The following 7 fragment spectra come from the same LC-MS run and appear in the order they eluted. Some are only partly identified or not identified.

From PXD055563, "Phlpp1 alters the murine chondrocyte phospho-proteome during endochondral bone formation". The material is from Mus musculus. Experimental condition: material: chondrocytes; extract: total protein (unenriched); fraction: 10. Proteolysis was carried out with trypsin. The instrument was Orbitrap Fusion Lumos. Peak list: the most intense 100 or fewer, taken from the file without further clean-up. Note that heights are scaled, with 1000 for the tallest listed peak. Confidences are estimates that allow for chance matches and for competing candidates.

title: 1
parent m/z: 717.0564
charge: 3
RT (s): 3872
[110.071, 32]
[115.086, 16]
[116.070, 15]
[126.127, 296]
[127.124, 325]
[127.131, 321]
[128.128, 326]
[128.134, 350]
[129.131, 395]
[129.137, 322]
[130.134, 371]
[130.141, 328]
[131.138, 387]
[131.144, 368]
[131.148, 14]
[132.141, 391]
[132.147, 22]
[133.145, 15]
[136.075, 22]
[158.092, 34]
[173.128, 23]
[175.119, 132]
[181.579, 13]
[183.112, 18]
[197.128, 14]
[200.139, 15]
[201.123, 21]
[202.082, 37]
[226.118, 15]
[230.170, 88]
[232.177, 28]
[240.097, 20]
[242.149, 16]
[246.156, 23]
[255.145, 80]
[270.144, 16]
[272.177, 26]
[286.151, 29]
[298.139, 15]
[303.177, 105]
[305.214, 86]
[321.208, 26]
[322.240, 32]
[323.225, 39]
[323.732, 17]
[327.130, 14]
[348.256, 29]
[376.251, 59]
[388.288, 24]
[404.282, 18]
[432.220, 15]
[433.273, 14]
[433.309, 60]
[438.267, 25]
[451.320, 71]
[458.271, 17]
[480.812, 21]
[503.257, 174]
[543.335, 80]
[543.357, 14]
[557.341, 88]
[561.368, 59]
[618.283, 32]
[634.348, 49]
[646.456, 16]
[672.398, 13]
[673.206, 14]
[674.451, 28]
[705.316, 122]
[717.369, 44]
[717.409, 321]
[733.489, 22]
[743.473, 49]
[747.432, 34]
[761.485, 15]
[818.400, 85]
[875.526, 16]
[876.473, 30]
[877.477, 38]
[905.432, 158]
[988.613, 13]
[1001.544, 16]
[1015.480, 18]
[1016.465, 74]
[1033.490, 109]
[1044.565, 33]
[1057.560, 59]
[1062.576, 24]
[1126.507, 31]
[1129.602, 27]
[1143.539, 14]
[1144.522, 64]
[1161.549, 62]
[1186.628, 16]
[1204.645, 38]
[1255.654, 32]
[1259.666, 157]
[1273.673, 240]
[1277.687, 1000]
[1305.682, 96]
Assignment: [TMTpro]-KQISNLQQSISDAEQR
Certainty: tentative
Close rivals: K[TMTpro]QISNLQQSISDAEQR (tentative)
Localization is not certain.
From protein: Keratin, type II cytoskeletal 1 (KRT1, P04264); Organism: Homo sapiens
Ion assignments, taking the likeliest candidate: 126.13 = reporter ion, 127.12 = reporter ion, 127.13 = reporter ion, 128.13 = reporter ion, 128.13 = reporter ion, 129.13 = reporter ion, 129.14 = reporter ion, 130.13 = reporter ion, 130.14 = reporter ion, 131.14 = reporter ion, 131.14 = reporter ion, 131.15 = reporter ion, 132.14 = reporter ion, 132.15 = reporter ion, 133.15 = reporter ion, 158.09 = y1-NH3, 175.12 = y1, 286.15 = y2-NH3, 303.18 = y2, 305.21 = whole tag, 432.22 = y3, 433.31 = b1, 438.27 = b5(2+), 503.26 = y4, 543.36 = b2-H2O, 561.37 = b2, 618.28 = y5, 646.46 = a3, 674.45 = b3, 705.32 = y6, 733.49 = a4, 743.47 = b4-H2O, 761.49 = b4, 818.40 = y7, 875.53 = b5, 905.43 = y8, 988.61 = b6, 1015.48 = y9-H2O, 1016.47 = y9-NH3, 1033.49 = y9, 1143.54 = y10-H2O, 1144.52 = y10-NH3, 1161.55 = y10

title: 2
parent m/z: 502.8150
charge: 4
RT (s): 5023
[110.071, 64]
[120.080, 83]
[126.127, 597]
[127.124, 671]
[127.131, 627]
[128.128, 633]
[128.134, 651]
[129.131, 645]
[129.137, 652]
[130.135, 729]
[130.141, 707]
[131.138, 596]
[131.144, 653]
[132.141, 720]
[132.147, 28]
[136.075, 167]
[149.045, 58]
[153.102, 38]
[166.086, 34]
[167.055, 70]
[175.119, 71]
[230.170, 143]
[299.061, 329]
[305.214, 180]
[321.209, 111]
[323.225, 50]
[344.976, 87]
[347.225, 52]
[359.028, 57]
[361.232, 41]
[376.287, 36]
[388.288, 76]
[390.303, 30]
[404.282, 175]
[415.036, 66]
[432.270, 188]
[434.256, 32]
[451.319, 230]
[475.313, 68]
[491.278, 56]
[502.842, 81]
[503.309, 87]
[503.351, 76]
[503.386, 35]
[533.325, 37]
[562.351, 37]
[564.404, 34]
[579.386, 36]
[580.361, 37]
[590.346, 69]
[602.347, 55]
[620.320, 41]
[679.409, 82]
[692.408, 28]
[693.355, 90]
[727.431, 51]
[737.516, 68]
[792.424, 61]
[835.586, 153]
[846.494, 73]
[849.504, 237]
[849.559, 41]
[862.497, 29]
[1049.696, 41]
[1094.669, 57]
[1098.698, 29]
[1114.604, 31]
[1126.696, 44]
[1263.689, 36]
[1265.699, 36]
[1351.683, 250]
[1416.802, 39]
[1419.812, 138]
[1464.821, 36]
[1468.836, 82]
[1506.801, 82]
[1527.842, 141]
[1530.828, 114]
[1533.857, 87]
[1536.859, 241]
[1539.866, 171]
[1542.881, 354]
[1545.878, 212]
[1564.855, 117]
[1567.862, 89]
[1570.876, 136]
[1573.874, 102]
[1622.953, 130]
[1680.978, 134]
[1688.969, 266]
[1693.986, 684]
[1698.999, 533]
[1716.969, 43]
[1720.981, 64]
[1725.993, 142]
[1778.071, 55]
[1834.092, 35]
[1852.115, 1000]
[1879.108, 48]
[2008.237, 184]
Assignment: [TMTpro]-K[TMTpro]VVNPLFEK[TMTpro] with a sodium ion in place of a proton (+21.982 Da) (unlocalised)
Certainty: tentative
Ion assignments: 120.08 = immonium F, 126.13 = reporter ion, 127.12 = reporter ion, 127.13 = reporter ion, 128.13 = reporter ion, 128.13 = reporter ion, 129.13 = reporter ion, 129.14 = reporter ion, 130.14 = reporter ion, 130.14 = reporter ion, 131.14 = reporter ion, 131.14 = reporter ion, 132.14 = reporter ion, 132.15 = reporter ion, 305.21 = whole tag, 451.32 = y1, 602.35 = y2, 737.52 = b1, 862.50 = y4, 1049.70 = b4, 2008.24 = prec

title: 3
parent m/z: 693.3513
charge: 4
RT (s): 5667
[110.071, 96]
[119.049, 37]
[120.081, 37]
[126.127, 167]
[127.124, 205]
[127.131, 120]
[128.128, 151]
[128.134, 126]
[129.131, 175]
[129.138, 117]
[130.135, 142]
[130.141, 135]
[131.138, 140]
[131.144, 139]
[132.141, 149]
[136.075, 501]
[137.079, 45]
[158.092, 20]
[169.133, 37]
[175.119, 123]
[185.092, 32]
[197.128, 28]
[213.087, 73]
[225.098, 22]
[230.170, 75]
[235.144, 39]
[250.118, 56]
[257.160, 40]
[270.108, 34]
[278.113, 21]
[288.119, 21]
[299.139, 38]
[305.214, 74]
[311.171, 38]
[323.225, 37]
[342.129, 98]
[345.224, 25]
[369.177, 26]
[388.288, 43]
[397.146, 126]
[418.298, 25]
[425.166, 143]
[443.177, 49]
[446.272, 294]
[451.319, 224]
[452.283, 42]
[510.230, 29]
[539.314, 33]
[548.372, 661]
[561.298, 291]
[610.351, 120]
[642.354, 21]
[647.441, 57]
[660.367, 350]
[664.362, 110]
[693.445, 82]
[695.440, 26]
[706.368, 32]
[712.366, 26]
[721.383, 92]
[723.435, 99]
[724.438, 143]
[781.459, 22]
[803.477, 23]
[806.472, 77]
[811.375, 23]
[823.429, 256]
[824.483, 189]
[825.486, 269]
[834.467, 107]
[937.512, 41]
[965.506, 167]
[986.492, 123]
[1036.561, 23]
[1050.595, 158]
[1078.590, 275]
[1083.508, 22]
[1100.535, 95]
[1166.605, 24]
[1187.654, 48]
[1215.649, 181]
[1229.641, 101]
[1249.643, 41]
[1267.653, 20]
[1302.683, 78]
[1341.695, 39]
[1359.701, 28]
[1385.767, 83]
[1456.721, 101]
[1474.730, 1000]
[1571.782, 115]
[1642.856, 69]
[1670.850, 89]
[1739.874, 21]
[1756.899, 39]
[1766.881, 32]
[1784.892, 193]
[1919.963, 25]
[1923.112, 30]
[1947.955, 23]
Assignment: [TMTpro]-FVD[Dehydrated]GLM[Oxidation]IHSGDPVNYYVDTAVR
Certainty: fairly confident
Calculated mass: 2769.3757 Da; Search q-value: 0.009; From protein: Small ribosomal subunit protein uS3 (Rps3, P62908); Organism: Mus musculus
Ion assignments: 110.07 = immonium H, 120.08 = immonium F, 126.13 = reporter ion, 127.12 = reporter ion, 127.13 = reporter ion, 128.13 = reporter ion, 128.13 = reporter ion, 129.13 = reporter ion, 129.14 = reporter ion, 130.14 = reporter ion, 130.14 = reporter ion, 131.14 = reporter ion, 131.14 = reporter ion, 132.14 = reporter ion, 136.08 = immonium Y, 137.08 = immonium Y iso1, 158.09 = y1-NH3, 169.13 = int. PV-CO, 175.12 = y1, 185.09 = int. DP-CO, 197.13 = int. PV, 213.09 = int. DP, 225.10 = int. HS, 250.12 = int. NY-CO, 257.16 = y2-NH3, 270.11 = int. GDP, 278.11 = int. NY, 288.12 = int. DTA, 305.21 = whole tag, 311.17 = int. PVN, 345.22 = y3, 369.18 = int. GDPV, 397.15 = int. HSGD, 446.27 = y4, 452.28 = b1, 561.30 = y5, 642.35 = y6-H2O, 660.37 = y6, 823.43 = y7, 937.51 = a6, 965.51 = b6, 986.49 = y8, 1050.60 = a7, 1078.59 = b7, 1083.51 = y9-NH3, 1100.54 = y9, 1187.65 = a8, 1215.65 = b8, 1302.68 = b9, 1341.70 = b10-H2O, 1359.70 = b10, 1456.72 = b11-H2O, 1474.73 = b11, 1571.78 = b12, 1642.86 = a13, 1670.85 = b13, 1756.90 = a14, 1766.88 = b14-H2O, 1784.89 = b14, 1919.96 = a15, 1947.96 = b15

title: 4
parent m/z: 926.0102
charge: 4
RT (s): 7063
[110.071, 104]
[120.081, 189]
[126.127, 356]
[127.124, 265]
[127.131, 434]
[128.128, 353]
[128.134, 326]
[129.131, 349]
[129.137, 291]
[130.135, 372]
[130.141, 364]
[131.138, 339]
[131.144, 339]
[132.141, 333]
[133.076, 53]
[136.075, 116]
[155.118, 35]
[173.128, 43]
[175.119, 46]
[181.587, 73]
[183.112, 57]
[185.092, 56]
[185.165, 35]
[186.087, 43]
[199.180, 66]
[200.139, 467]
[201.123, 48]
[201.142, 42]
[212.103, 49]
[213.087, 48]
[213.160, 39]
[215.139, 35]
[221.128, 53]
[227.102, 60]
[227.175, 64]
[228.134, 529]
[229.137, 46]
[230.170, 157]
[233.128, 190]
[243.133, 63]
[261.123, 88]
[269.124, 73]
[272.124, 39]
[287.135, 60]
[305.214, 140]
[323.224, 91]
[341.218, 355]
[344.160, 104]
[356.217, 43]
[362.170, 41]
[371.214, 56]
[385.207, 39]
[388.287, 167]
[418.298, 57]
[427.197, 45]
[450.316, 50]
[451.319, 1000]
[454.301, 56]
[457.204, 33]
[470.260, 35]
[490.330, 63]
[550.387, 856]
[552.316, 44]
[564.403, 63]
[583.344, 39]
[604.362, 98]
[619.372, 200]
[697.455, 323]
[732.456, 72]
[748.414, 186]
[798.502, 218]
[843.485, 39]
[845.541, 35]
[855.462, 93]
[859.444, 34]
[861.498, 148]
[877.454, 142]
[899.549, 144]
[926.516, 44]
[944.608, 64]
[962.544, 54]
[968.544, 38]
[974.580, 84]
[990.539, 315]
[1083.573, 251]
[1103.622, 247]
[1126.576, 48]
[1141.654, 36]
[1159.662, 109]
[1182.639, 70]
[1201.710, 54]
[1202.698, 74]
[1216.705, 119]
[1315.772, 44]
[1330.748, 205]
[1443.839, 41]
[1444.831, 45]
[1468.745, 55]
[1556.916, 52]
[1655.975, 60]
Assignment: NIILEEGK[TMTpro]EILVGDVGQTVDDPYTTFVK[TMTpro]
Certainty: confident
Calculated mass: 3700.0108 Da; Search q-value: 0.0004; From protein: Cofilin-1 (Cfl1, P18760); Organism: Mus musculus
Ion assignments: 120.08 = immonium F, 126.13 = reporter ion, 127.12 = reporter ion, 127.13 = reporter ion, 128.13 = reporter ion, 128.13 = reporter ion, 129.13 = reporter ion, 129.14 = reporter ion, 130.14 = reporter ion, 130.14 = reporter ion, 131.14 = reporter ion, 131.14 = reporter ion, 132.14 = reporter ion, 136.08 = immonium Y, 173.13 = int. TV-CO, 183.11 = int. TV-H2O, 185.09 = int. DP-CO, 185.17 = int. LV-CO, 186.09 = int. GQ, 199.18 = int. II-CO, 200.14 = a2, 201.12 = int. TV, 201.14 = a2 iso1, 213.09 = int. DP, 213.16 = int. LV, 215.14 = int. LE-CO, 227.18 = int. II, 228.13 = b2, 229.14 = b2 iso1, 233.13 = int. PY-CO, 243.13 = int. LE, 261.12 = int. PY, 269.12 = int. GQT-H2O, 272.12 = int. VGD, 287.14 = int. GQT, 305.21 = whole tag, 341.22 = b3, 344.16 = int. PYT-H2O, 356.22 = int. ILE, 362.17 = int. PYT, 385.21 = int. LVGD, 451.32 = y1, 454.30 = b4, 490.33 = int. GK[TMTpro], 550.39 = y2, 583.34 = b5, 619.37 = int. EGK[TMTpro], 697.46 = y3, 732.46 = int. GK[TMTpro]EI, 748.41 = int. EEGK[TMTpro], 798.50 = y4, 859.44 = y12(2+), 899.55 = y5, 1141.65 = y7-H2O, 1159.66 = y7, 1201.71 = b8, 1330.75 = b9, 1443.84 = b10, 1444.83 = b10 iso1, 1556.92 = b11, 1655.98 = b12

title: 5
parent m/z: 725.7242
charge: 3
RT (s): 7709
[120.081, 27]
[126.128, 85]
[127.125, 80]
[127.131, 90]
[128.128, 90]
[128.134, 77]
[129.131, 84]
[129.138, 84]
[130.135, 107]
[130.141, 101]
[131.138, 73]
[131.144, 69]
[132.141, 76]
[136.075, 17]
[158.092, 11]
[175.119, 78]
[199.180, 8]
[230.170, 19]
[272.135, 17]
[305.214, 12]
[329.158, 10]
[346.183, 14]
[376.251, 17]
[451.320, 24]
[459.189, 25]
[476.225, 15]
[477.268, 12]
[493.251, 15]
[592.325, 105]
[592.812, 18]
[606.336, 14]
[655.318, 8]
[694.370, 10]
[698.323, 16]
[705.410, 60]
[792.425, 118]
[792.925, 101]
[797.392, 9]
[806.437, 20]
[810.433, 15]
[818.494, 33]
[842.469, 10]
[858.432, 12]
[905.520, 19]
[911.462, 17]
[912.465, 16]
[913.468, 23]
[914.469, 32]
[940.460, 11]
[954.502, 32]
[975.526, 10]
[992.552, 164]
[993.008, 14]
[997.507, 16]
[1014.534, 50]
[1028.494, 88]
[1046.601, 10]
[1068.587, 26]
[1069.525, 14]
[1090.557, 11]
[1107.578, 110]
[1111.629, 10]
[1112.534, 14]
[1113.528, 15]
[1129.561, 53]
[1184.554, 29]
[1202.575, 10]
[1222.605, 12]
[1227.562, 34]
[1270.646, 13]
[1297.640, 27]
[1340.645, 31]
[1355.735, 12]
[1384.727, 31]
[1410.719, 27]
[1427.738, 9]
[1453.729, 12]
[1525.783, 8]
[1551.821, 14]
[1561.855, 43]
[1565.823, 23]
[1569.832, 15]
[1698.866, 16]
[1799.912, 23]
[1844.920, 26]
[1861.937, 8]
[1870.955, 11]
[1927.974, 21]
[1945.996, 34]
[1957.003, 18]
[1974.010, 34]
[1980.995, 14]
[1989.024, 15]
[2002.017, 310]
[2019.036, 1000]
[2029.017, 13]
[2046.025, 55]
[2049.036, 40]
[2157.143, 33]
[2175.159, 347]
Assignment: [TMTpro]-ATDLLLDDSLVSLFGNR + a sodium ion in place of a proton (+21.982 Da) (site open)
Certainty: fairly confident
From protein: Peroxiredoxin-5, mitochondrial (Prdx5, P99029); Organism: Mus musculus
Ion assignments: 120.08 = immonium F, 126.13 = reporter ion, 127.13 = reporter ion, 127.13 = reporter ion, 128.13 = reporter ion, 128.13 = reporter ion, 129.13 = reporter ion, 129.14 = reporter ion, 130.14 = reporter ion, 130.14 = reporter ion, 131.14 = reporter ion, 131.14 = reporter ion, 132.14 = reporter ion, 158.09 = y1-NH3, 175.12 = y1, 272.14 = y2-NH3, 305.21 = whole tag, 329.16 = y3-NH3, 346.18 = y3, 376.25 = b1, 476.23 = y4-NH3, 477.27 = int. LLLD[Cation:Na], 493.25 = y4, 592.33 = b3, 606.34 = y5, 705.41 = b4, 818.49 = b5, 905.52 = y8, 975.53 = y9-NH3, 992.55 = y9, 1068.59 = b7, 1090.56 = y10-NH3, 1107.58 = y10, 1227.56 = y11-NH3, 1270.65 = b9, 1340.65 = y12-NH3, 1453.73 = y13-NH3, 1551.82 = b12-H2O, 1565.82 = y14-H2O, 1569.83 = b12, 1698.87 = y15, 1799.91 = y16, 2175.16 = prec

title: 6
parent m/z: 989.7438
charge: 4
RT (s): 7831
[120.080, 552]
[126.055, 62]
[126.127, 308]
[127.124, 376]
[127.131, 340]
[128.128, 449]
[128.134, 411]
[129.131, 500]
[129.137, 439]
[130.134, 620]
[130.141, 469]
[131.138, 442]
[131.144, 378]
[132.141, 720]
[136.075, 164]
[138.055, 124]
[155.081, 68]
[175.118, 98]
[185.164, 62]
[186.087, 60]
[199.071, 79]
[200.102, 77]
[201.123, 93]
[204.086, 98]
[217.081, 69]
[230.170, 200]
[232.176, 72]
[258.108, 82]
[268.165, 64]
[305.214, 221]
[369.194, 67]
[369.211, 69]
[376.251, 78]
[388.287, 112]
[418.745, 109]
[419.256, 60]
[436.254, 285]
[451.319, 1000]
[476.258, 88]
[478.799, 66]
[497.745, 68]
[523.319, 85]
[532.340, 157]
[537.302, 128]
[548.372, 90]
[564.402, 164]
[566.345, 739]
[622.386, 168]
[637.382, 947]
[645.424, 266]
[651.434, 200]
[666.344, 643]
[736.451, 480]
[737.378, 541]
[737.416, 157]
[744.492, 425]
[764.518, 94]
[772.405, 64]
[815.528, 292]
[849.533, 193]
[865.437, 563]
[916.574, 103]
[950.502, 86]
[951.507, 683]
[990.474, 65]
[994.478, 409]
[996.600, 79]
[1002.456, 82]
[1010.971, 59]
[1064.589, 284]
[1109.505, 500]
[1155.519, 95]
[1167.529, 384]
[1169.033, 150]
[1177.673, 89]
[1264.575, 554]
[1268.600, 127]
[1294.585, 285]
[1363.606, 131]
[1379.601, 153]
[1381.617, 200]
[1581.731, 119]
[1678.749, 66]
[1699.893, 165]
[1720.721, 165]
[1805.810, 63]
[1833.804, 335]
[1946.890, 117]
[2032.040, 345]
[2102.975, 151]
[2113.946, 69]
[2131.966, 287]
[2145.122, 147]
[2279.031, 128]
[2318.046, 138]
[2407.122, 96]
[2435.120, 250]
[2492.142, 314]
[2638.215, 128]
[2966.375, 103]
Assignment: [TMTpro]-MTEAQEDGQSTSELIGQFGVGFYSAFLVADK[TMTpro] plus a sodium ion in place of a proton (+21.982 Da), site not determined
Certainty: fairly confident
From protein: Endoplasmin (Hsp90b1, P08113); Organism: Mus musculus
Ion assignments: 120.08 = immonium F, 126.13 = reporter ion, 127.12 = reporter ion, 127.13 = reporter ion, 128.13 = reporter ion, 128.13 = reporter ion, 129.13 = reporter ion, 129.14 = reporter ion, 130.13 = reporter ion, 130.14 = reporter ion, 131.14 = reporter ion, 131.14 = reporter ion, 132.14 = reporter ion, 136.08 = immonium Y, 186.09 = int. GQ, 200.10 = int. AQ, 258.11 = int. QE, 305.21 = whole tag, 436.25 = b1, 451.32 = y1, 537.30 = b2, 566.35 = y2, 637.38 = y3, 666.34 = b3, 736.45 = y4, 737.38 = b4, 849.53 = y5, 865.44 = b5, 994.48 = b6, 996.60 = y6, 1109.51 = b7, 1294.59 = b9, 1363.61 = b10-H2O, 1381.62 = b10, 1720.72 = b13, 1805.81 = a14, 1833.80 = b14, 1946.89 = b15, 2113.95 = b17-H2O, 2131.97 = b17, 2279.03 = b18, 2318.05 = b19-H2O, 2407.12 = a20, 2435.12 = b20, 2492.14 = b21

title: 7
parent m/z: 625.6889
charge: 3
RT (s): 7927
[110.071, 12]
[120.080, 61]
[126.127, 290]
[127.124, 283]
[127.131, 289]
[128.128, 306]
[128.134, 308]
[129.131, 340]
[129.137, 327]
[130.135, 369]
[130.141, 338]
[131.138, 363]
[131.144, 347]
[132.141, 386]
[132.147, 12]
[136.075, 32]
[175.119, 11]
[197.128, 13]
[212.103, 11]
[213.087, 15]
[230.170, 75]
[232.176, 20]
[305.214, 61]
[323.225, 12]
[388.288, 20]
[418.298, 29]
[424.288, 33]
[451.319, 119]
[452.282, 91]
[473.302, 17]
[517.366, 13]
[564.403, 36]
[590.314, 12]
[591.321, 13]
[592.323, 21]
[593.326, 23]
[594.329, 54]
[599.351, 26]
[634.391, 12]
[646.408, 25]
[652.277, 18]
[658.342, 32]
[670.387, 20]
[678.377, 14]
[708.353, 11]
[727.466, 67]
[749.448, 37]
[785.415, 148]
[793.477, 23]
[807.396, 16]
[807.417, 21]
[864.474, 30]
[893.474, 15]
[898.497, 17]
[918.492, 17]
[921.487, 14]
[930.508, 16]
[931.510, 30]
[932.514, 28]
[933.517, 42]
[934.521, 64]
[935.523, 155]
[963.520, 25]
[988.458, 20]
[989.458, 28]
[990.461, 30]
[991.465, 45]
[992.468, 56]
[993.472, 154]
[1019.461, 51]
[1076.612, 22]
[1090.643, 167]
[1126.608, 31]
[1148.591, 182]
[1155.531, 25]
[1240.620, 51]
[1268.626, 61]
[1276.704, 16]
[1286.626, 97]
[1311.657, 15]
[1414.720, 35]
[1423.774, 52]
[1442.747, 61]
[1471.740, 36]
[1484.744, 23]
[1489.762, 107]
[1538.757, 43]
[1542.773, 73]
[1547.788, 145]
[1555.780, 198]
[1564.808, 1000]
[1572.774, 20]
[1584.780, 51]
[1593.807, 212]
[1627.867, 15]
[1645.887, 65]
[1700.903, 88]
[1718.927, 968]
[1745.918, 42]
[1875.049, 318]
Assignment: [TMTpro]-FFADLLDYIK[TMTpro] plus a sodium ion in place of a proton (+21.982 Da), site not determined
Certainty: fairly confident
From protein: Hypoxanthine-guanine phosphoribosyltransferase (Hprt1, P00493); Organism: Mus musculus
Ion assignments: 120.08 = immonium F, 126.13 = reporter ion, 127.12 = reporter ion, 127.13 = reporter ion, 128.13 = reporter ion, 128.13 = reporter ion, 129.13 = reporter ion, 129.14 = reporter ion, 130.14 = reporter ion, 130.14 = reporter ion, 131.14 = reporter ion, 131.14 = reporter ion, 132.14 = reporter ion, 132.15 = reporter ion, 136.08 = immonium Y, 305.21 = whole tag, 424.29 = a1, 451.32 = y1, 452.28 = b1, 564.40 = y2, 594.33 = y7-H2O(2+), 599.35 = b2, 670.39 = b3, 727.47 = y3, 785.42 = b4, 864.47 = y4, 898.50 = b5, 1090.64 = y6, 1148.59 = b7, 1276.70 = y8, 1311.66 = b8, 1423.77 = y9, 1875.05 = prec